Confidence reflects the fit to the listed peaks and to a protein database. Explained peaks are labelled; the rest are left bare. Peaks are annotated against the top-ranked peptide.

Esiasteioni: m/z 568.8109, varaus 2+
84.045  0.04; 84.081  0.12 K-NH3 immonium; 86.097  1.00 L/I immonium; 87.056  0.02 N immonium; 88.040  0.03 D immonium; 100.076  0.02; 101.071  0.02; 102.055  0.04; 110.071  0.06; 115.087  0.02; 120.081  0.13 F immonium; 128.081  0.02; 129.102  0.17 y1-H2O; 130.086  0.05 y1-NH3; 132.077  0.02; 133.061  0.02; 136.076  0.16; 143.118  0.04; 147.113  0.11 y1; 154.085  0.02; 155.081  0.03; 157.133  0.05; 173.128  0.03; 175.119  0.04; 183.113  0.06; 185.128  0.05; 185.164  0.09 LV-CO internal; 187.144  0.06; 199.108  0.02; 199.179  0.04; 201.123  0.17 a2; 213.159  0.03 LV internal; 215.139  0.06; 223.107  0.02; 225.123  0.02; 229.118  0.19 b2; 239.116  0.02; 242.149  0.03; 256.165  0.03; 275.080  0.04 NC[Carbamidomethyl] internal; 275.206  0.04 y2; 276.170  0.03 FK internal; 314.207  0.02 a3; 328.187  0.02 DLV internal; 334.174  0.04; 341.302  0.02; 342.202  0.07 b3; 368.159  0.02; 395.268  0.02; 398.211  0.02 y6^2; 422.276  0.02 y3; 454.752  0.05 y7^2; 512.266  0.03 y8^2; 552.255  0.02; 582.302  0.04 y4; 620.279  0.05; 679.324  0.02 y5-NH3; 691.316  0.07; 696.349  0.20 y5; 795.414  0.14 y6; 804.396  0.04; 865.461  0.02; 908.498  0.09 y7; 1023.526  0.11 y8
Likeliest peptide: LDLVNC[Carbamidomethyl]FKK, 0.99
Modifications: carbamidomethylation on C6 | Calculated monoisotopic mass: 1135.6060 Da | Share of listed intensity explained: 70% | Backbone bonds with an ion: 8 of 8 | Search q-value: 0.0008 | Order not fixed by the main ion series: none

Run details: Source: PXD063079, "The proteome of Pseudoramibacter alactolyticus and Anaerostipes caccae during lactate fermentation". The study covers Anaerostipes caccae and Pseudoramibacter alactolyticus. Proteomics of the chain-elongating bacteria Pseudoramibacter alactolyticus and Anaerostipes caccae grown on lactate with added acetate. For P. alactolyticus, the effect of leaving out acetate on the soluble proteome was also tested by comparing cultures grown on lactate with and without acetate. Experimental condition: material: cells; time: mid-exponential phase. Enzyme used for proteolysis: trypsin. Recorded with HCD fragmentation (instrument: Q Exactive).